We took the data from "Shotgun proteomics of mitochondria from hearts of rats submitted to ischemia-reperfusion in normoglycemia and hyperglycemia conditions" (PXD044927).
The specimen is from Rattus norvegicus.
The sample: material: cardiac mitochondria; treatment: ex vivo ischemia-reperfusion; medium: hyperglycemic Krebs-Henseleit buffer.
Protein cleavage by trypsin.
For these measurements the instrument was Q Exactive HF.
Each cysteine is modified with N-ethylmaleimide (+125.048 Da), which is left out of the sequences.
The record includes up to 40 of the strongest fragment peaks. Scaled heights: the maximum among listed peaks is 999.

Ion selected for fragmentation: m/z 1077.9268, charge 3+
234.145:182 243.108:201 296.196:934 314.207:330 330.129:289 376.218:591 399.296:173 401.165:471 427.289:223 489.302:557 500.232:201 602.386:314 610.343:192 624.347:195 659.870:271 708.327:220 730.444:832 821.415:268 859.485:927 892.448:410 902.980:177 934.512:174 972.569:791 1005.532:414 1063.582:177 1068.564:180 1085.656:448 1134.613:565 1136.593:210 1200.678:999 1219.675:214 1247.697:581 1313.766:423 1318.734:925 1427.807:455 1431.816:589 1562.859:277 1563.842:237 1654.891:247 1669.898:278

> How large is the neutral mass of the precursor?
Applying (m/z − 1.00728) × 3 yields 3230.759 Da.

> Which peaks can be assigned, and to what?
internal NQ at 243.108; b3-H2O at 296.196; b3 at 314.207; y4 at 376.218; a4 at 399.296; b4 at 427.289; y5 at 489.302; y6 at 602.386; b12^2 at 624.347; b13^2 at 659.870; y8 at 730.444; y9 at 859.485; b17^2 at 902.980; y10 at 972.569; b10 at 1063.582; y11 at 1085.656; b11 at 1134.613; y12 at 1200.678; b12 at 1247.697; y13 at 1313.766; b13 at 1318.734; y14 at 1427.807; b14 at 1431.816; b15 at 1562.859; y16 at 1669.898

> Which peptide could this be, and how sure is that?
VTLLPVSHSEALALMNQNLDLLEGAILSAAK
Estimated confidence: very strong
Other possibilities: none

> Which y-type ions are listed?
y4, y5, y6, y8, y9, y10, y11, y12, y13, y14 and y16.